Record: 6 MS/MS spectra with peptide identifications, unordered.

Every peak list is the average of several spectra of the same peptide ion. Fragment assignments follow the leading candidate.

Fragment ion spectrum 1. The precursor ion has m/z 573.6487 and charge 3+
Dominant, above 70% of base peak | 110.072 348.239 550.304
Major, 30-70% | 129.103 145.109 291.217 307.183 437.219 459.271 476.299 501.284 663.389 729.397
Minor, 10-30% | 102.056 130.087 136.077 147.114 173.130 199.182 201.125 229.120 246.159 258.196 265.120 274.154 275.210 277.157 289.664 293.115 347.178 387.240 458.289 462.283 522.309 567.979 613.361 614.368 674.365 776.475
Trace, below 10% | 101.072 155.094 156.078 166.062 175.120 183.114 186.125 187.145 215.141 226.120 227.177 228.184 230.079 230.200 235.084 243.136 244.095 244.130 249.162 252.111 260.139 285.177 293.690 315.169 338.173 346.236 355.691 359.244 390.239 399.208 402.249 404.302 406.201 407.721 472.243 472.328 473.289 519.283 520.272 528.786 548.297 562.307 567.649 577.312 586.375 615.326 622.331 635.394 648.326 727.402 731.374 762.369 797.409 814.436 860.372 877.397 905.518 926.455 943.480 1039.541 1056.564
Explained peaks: 291.217 y(1), 348.239 y(2), 476.299 y(3), 613.361 y(4), 307.183 y(4)^2+, 727.402 y(5), 814.436 y(6), 407.721 y(6)^2+, 943.480 y(7), 472.243 y(7)^2+, 1056.564 y(8), 528.786 y(8)^2+, 274.154 b(1), 437.219 b(2), 550.304 b(3), 663.389 b(4), 776.475 b(5), 905.518 b(6), 622.331 b(9)^2+, 458.289 y(3)-H2O, 459.271 y(3)-NH3, 355.691 y(5)-NH3^2+, 797.409 y(6)-NH3, 399.208 y(6)-NH3^2+, 926.455 y(7)-NH3, 1039.541 y(8)-NH3, 520.272 y(8)-NH3^2+, 246.159 a(1), 522.309 a(3), 635.394 a(4), 567.649 prec-H2O^3+, 567.979 prec-NH3^3+, 199.182 internal LI-CO, 215.141 internal IE-CO, 227.177 internal LI, 243.136 internal IE, 249.162 internal YL-CO, 252.111 internal NH, 277.157 internal YL, 390.239 internal YLI, 101.072 immonium Q, 102.056 immonium E, 110.072 immonium H, 136.077 immonium Y, 145.109 intact tag
Leading candidate: [iTRAQ4plex]-EYLIIESNHQGK[iTRAQ4plex] [almost certain]
Monoisotopic mass: 1717.9243 Da
Order not fixed by the main ion series: none

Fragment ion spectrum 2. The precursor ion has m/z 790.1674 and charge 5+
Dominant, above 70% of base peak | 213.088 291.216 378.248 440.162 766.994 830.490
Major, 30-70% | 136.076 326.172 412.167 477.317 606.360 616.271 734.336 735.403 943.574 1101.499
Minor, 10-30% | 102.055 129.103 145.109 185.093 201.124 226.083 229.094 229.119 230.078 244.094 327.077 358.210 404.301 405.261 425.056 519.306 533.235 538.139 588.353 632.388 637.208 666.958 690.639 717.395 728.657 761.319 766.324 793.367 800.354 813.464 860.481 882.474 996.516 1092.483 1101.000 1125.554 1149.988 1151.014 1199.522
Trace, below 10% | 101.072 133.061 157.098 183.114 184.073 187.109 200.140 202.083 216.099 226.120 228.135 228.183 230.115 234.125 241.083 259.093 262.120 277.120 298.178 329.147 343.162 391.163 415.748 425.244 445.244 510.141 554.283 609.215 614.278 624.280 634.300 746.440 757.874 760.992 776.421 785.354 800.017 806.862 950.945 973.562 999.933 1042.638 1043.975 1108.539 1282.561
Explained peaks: 291.216 y(1), 378.248 y(2), 477.317 y(3), 606.360 y(4), 735.403 y(5), 882.474 y(6), 996.516 y(7), 1125.554 y(8), 533.235 b(4), 806.862 b(11)^2+, 999.933 b(14)^2+, 666.958 b(14)^3+, 690.639 b(15)^3+, 1092.483 b(16)^2+, 728.657 b(16)^3+, 1149.988 b(17)^2+, 766.994 b(17)^3+, 1199.522 b(18)^2+, 800.017 b(18)^3+, 588.353 y(4)-H2O, 717.395 y(5)-H2O, 1108.539 y(8)-NH3, 554.283 y(8)-H2O^2+, 616.271 b(5)-H3PO4, 757.874 b(11)-H3PO4^2+, 950.945 b(14)-H3PO4^2+, 1101.000 b(17)-H3PO4^2+, 326.172 internal PDL, 329.147 internal QEA, 343.162 internal VEN, 391.163 internal ENF, 425.244 internal VPDL, 101.072 immonium Q, 102.055 immonium E, 145.109 intact tag, 800.354 b(18)^3+ isotope, 1101.499 b(17)-H3PO4^2+ isotope
Leading candidate: [iTRAQ4plex]-ESGDT[Phospho]PK[iTRAQ4plex]REEDEQEANDVPDLVENFEEVSK[iTRAQ4plex] [highly likely]
Monoisotopic mass: 3945.8006 Da
Order not fixed by the main ion series: E1-D4, T5-D11, E12-E14, P19-V22

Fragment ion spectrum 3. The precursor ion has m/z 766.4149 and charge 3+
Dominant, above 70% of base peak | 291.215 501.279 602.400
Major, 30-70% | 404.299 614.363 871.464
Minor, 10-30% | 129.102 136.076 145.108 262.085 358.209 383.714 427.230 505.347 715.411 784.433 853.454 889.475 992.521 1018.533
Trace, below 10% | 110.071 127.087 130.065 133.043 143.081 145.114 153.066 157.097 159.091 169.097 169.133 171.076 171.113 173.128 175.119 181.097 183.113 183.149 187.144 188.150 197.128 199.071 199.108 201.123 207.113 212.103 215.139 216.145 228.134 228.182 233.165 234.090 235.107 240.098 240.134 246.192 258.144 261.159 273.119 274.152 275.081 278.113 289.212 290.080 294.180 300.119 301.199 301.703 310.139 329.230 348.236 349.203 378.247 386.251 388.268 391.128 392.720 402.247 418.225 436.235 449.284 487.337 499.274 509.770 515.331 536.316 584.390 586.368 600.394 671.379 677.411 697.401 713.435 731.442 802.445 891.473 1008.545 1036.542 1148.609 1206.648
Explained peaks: 291.215 y(1), 404.299 y(2), 505.347 y(3), 602.400 y(4), 301.703 y(4)^2+, 731.442 y(5), 891.473 y(6), 992.521 y(7), 1148.609 y(9), 216.145 b(1), 329.230 b(2), 386.251 b(3), 501.279 b(4), 614.363 b(5), 715.411 b(6), 802.445 b(7), 889.475 b(8), 1036.542 b(9), 1206.648 b(11), 487.337 y(3)-H2O, 584.390 y(4)-H2O, 713.435 y(5)-H2O, 697.401 b(6)-H2O, 784.433 b(7)-H2O, 871.464 b(8)-H2O, 1018.533 b(9)-H2O, 188.150 a(1), 586.368 a(5), 1008.545 a(9), 129.102 internal GV-CO, 157.097 internal GV, 171.113 internal IG, 173.128 internal VT-CO, 181.097 internal PT-H2O, 183.113 internal VT-H2O, 187.144 internal IT-CO, 197.128 internal IT-H2O, 199.108 internal PT, 201.123 internal VT, 207.113 internal SF-CO, 215.139 internal IT, 233.165 internal FI-CO, 234.090 internal TC[Carbamidomethyl]-CO, 235.107 internal SF, 240.134 internal GVT-H2O, 258.144 internal GVT, 261.159 internal FI, 262.085 internal TC[Carbamidomethyl], 290.080 internal C[Carbamidomethyl]E, 391.128 internal TC[Carbamidomethyl]E, 133.043 immonium C(cam), 145.108 intact tag
Leading candidate: [iTRAQ4plex]-AIGDITSSFIGVTC[Carbamidomethyl]EPTIK[iTRAQ4plex] [almost certain]
Monoisotopic mass: 2296.2228 Da
Order not fixed by the main ion series: none

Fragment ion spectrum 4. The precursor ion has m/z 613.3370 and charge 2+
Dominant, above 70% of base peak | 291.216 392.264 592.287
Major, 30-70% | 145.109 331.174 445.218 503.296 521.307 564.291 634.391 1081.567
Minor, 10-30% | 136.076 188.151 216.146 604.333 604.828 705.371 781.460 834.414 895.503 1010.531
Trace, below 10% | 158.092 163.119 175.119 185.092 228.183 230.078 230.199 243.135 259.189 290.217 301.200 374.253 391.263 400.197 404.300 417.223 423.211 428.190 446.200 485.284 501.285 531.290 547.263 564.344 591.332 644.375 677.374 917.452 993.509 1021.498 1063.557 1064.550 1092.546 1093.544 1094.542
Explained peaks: 291.216 y(1), 392.264 y(2), 521.307 y(3), 634.391 y(4), 781.460 y(5), 895.503 y(6), 1010.531 y(7), 216.146 b(1), 331.174 b(2), 445.218 b(3), 592.287 b(4), 705.371 b(5), 834.414 b(6), 374.253 y(2)-H2O, 503.296 y(3)-H2O, 993.509 y(7)-NH3, 428.190 b(3)-NH3, 917.452 b(7)-H2O, 188.151 a(1), 417.223 a(3), 564.291 a(4), 677.374 a(5), 604.333 prec-H2O^2+, 604.828 prec-NH3^2+, 230.078 internal DN, 243.135 internal IE, 145.109 intact tag
Leading candidate: [iTRAQ4plex]-ADNFIETK[iTRAQ4plex] [almost certain]
Monoisotopic mass: 1224.6594 Da
Order not fixed by the main ion series: none

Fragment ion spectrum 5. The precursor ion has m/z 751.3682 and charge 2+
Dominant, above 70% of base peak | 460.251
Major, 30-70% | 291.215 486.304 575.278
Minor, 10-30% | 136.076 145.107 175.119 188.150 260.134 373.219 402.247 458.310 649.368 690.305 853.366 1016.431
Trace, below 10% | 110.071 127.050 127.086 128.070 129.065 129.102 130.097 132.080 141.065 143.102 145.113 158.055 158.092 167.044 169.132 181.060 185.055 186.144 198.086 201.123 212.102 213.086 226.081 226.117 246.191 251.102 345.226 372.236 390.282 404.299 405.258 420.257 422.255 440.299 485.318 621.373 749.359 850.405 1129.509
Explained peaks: 175.119 y(1), 460.251 y(4), 575.278 y(5), 690.305 y(6), 853.366 y(7), 1016.431 y(8), 1129.509 y(9), 260.134 b(1), 373.219 b(2), 486.304 b(3), 649.368 b(4), 158.092 y(1)-NH3, 345.226 a(2), 458.310 a(3), 621.373 a(4), 136.076 immonium Y, 145.107 intact tag
Leading candidate: [iTRAQ4plex]-DLLYYDDGIDR [almost certain]
Monoisotopic mass: 1500.7218 Da
Order not fixed by the main ion series: G8-D10

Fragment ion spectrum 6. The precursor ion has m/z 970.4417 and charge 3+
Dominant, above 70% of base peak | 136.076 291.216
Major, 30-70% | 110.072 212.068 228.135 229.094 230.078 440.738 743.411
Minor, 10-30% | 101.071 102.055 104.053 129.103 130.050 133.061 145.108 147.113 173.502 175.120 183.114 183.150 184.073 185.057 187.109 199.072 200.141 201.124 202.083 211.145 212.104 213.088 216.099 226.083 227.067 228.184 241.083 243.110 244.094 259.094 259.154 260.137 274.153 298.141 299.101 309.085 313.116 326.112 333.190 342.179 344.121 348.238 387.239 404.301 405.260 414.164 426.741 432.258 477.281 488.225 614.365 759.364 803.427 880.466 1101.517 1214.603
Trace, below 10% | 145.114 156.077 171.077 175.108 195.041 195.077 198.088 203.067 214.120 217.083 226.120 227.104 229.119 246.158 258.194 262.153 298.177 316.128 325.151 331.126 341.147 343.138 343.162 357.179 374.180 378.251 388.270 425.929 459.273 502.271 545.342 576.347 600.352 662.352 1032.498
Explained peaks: 175.120 y(1), 262.153 y(2), 333.190 y(3), 432.258 y(4), 545.342 y(5), 803.427 y(7), 1032.498 y(9), 274.153 b(1), 387.239 b(2), 614.365 b(4), 743.411 b(5), 880.466 b(6), 440.738 b(6)^2+, 1101.517 y(10)-H3PO4, 1214.603 y(11)-H3PO4, 246.158 a(1), 102.055 immonium E, 110.072 immonium H, 145.108 intact tag
Leading candidate: [iTRAQ4plex]-EIINEHITNNC[Carbamidomethyl]DIS[Phospho]NDEELVASR [almost certain]
Monoisotopic mass: 2908.3032 Da
Order not fixed by the main ion series: I3-N4, I7-S14, N15-D16

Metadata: The sample under study is from Plasmodium falciparum. The technique used to fragment the peptides was HCD.